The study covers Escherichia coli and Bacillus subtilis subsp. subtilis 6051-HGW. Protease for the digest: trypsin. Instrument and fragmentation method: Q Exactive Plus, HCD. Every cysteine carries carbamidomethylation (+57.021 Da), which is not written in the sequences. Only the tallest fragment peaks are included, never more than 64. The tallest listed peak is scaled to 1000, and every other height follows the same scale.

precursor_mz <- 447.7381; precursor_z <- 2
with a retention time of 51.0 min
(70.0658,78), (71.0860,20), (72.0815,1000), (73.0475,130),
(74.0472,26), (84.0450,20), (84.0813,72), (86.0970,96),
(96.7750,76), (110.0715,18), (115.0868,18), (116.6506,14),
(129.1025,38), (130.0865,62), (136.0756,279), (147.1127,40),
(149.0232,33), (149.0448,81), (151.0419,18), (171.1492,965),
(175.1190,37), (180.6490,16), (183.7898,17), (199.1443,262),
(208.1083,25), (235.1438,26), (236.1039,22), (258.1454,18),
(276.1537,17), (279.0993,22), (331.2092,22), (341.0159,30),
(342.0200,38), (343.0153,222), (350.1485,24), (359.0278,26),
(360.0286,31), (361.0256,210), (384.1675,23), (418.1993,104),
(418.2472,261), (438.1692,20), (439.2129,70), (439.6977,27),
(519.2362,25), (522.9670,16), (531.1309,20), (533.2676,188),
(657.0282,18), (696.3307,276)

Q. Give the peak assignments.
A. [(175.1190, "y1"), (331.2092, "y3"), (533.2676, "y5"), (696.3307, "y6"), (199.1443, "b2"), (171.1492, "a2"), (279.0993, "int. YD"), (72.0815, "immonium V"), (136.0756, "immonium Y")]

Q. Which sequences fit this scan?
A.
  VVYDSVGR [secure, 99%]

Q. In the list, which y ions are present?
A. y1, y3, y5 and y6.